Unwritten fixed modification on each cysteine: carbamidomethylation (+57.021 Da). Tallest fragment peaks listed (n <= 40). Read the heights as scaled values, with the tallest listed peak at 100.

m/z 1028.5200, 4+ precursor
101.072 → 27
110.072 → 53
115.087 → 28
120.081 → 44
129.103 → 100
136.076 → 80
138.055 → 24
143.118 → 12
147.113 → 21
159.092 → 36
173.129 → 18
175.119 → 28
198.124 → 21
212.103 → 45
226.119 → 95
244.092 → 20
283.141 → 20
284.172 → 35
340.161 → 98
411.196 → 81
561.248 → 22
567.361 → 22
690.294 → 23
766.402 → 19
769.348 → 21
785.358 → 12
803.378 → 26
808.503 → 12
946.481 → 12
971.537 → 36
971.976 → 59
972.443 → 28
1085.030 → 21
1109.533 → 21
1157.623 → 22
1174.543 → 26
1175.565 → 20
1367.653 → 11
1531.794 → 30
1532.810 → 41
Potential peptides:
#1 STDKEEIKDQPQNVSENLLPQN(deam)APNYWYLQGLIHK (0.40)
#2 STDKEEIKDQPQNVSENLLPQNAPNYWYLQGLIHK via the M+1 peak (0.25)
#3 STDKEEIKDQPQNVSENLLPQ(deam)NAPNYWYLQGLIHK (0.15)
Observed mass: 4110.051 Da
Fragment matches under the best match:
y1	147.113
y2	284.172
y5	567.361
y7	808.503
y12	1531.794
y12++	766.402
y16++	971.976
b5	561.248
b6	690.294
b7	803.378
b10	1174.543
b19++	1085.030
y1-H2O	129.103
b7-H2O	785.358
internal APN	283.141
internal PQN	340.161
imm Q	101.072
imm H	110.072
imm Y	136.076
imm W	159.092
y12 iso1	1532.810

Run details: Sample origin: Homo sapiens. Conditions of this sample: material: peripheral blood mononuclear cells; treatment: inflammatory stimulation plus dexamethasone; extract: cytoplasmic proteins. The digest was prepared with trypsin. Peptide fragmentation: HCD.